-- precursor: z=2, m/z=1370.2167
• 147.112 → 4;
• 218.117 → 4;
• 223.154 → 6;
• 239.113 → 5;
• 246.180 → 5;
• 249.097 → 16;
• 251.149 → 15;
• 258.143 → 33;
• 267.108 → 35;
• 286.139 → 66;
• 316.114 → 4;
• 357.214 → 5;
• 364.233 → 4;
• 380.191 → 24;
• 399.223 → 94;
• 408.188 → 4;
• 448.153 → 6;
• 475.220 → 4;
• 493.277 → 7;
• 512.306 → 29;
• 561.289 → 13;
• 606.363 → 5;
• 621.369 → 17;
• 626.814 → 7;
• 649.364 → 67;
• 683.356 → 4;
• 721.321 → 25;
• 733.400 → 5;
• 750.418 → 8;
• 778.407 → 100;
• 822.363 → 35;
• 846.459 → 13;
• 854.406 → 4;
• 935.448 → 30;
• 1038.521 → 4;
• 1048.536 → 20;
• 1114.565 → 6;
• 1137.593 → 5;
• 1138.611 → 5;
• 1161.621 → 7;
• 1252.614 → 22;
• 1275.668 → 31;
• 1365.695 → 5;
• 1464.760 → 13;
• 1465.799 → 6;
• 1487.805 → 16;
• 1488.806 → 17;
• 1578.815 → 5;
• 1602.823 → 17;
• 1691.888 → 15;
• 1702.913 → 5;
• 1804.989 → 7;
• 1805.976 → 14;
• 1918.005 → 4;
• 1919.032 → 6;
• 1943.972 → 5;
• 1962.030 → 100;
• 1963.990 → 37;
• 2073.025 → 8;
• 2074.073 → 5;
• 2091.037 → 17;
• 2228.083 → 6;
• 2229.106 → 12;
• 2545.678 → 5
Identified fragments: y(1) = 147.112; y(2) = 246.180; y(5) = 561.289; y(6) = 721.321; y(7) = 822.363; y(8) = 935.448; y(9) = 1048.536; y(10) = 1161.621; y(11) = 1275.668; y(13) = 1487.805; y(14) = 1602.823; y(17) = 1962.030; y(18) = 2091.037; y(19) = 2228.083; y(19) 2+ = 1114.565; b(2) = 286.139; b(3) = 399.223; b(4) = 512.306; b(5) = 649.364; b(6) = 778.407; b(8) = 1038.521; b(9) = 1137.593; b(10) = 1252.614; b(11) = 1365.695; b(11) 2+ = 683.356; b(12) = 1464.760; b(13) = 1578.815; b(14) = 1691.888; b(14) 2+ = 846.459; b(15) = 1804.989; y(3)-H2O = 357.214; y(18)-H2O = 2073.025; a(2) = 258.143; a(5) = 621.369; internal-LH-CO = 223.154; internal-HE-CO = 239.113; internal-HE-H2O = 249.097; internal-LH = 251.149; internal-HE = 267.108; internal-GEE = 316.114; internal-LLH = 364.233; internal-LHE = 380.191; internal-PYVD = 475.220; internal-LLHE = 493.277; y(13) 13C = 1488.806
Candidates:
#1 [+57.0215]-DLLLHEPYVDLVNLLLTC[+57.0215]GEEVK 0.60
#2 D[+57.0215]LLLHEPYVDLVNLLLTC[+57.0215]GEEVK 0.10
#3 other 0.30
The site of the modification is ambiguous.
Neutral mass: 2738.419 Da

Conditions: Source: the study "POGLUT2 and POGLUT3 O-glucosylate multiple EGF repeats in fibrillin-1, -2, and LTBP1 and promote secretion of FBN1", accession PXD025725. The biological source of the sample is Homo sapiens. Experimental condition: strain: HEK293T; material: recombinant protein purified from conditioned medium; genotype: wild type; protein: FBN1 N-terminal fragment. Protease for the digest: trypsin. For these measurements the instrument was Q Exactive and fragmentation was done by HCD.